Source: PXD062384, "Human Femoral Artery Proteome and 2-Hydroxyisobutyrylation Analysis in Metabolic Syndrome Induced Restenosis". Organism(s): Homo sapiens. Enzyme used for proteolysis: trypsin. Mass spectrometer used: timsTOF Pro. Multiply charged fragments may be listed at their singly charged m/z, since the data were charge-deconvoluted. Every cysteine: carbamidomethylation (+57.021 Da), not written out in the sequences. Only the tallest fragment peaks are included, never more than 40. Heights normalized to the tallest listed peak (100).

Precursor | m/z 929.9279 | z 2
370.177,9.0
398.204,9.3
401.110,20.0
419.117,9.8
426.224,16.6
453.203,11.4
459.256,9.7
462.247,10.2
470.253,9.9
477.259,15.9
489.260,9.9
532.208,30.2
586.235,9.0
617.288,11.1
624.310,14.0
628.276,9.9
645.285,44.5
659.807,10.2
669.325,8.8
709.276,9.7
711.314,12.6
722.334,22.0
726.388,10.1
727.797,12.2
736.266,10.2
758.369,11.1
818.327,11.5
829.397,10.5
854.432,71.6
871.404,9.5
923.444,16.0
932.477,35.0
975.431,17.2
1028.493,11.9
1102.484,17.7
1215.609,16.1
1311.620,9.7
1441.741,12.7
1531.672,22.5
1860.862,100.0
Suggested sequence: VASASAGSCDVPSPFNHR, tentative
Precursor neutral mass: 1857.841 Da
What each peak is: 426.224 y3+, 854.432 y7+, 722.334 y13++, 1102.484 b12+, 871.404 y17-H2O++, 398.204 b5-H2O+